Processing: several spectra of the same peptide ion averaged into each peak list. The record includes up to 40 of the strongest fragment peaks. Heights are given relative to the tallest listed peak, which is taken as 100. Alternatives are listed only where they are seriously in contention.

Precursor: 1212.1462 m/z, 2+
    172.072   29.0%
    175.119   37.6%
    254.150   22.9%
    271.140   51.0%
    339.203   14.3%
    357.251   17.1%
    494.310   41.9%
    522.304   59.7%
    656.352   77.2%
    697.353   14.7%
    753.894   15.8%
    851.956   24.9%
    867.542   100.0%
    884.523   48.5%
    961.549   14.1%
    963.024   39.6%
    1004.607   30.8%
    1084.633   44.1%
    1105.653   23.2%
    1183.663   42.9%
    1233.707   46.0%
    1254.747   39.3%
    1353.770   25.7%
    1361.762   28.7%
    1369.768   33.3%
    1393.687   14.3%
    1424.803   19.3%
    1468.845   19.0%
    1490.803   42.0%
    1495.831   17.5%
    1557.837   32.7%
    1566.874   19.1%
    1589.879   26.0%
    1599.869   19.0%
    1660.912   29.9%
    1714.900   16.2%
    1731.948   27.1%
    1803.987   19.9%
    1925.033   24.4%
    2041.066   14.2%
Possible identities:
#1 GNVIDPLDMVDGISLPELLEKR | almost certain
Modifications: none
Formula: C106H179N27O35S
Calculated mass: 2422.2778 Da
Share of listed intensity explained: 32%
Source protein: Valine--tRNA ligase (valS, P07118)
Species: Escherichia coli
Order not shown by the fragments: G1-N2, I4-D5, P6-L7, G12-I13, S14-L15, P16-K21
Assigned peaks: {"175.12": "y1", "884.52": "y7", "1084.63": "y9", "1254.75": "y11", "1369.77": "y12", "1468.85": "y13", "1599.87": "y14", "1714.90": "y15", "1925.03": "y17", "963.02": "y17²⁺", "172.07": "b2", "271.14": "b3"}

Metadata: This one is from Escherichia coli. Method used for fragmentation: HCD.